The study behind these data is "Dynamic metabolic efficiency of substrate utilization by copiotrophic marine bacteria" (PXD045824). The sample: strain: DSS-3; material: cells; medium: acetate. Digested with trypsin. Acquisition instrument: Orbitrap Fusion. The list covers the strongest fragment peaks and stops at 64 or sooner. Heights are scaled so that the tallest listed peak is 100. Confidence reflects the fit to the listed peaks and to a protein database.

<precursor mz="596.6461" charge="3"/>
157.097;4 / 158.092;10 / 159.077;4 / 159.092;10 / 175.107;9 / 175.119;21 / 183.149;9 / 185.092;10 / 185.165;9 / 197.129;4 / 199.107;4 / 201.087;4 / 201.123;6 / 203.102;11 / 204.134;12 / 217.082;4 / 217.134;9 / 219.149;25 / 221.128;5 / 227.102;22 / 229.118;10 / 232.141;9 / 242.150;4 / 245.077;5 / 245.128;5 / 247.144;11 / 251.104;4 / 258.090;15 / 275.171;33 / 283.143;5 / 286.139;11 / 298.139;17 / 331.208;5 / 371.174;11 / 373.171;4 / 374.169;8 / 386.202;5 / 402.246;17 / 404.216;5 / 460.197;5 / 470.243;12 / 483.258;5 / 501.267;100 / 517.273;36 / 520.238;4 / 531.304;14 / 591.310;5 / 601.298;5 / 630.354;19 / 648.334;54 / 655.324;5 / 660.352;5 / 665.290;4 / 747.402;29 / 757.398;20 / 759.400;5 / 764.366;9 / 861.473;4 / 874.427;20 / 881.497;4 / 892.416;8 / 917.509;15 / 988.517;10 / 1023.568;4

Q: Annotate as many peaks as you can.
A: 501.267 (y(5)+); 648.334 (y(6)+); 275.171 (y(3)+); 747.402 (y(7)+); 298.139 (internal PEA); 917.509 (y(9)+); 204.134 (y(2)+); 286.139 (b(3)-H2O+); 203.102 (b(2)+); 185.092 (b(2)-H2O+); 175.107 (a(2)+); 374.169 (internal FPE); 404.216 (y(4)+); 660.352 (y(13)-H2O++); 386.202 (y(4)-H2O+); 483.258 (y(5)-H2O+); 242.150 (internal AGL)

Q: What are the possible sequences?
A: TTTFYSVAGLVFPEAGK
Confidence in the match: confident
Also possible: nothing close
Probable co-eluting peptide: NAPC(+57.02)IVFIDEIDAVGR [z=3] - 175.119 (y(1)+); 232.141 (y(2)+); 331.208 (y(3)+); 402.246 (y(4)+); 517.273 (y(5)+); 630.354 (y(6)+); 655.324 (b(6)+); 759.400 (y(7)+); 874.427 (y(8)+)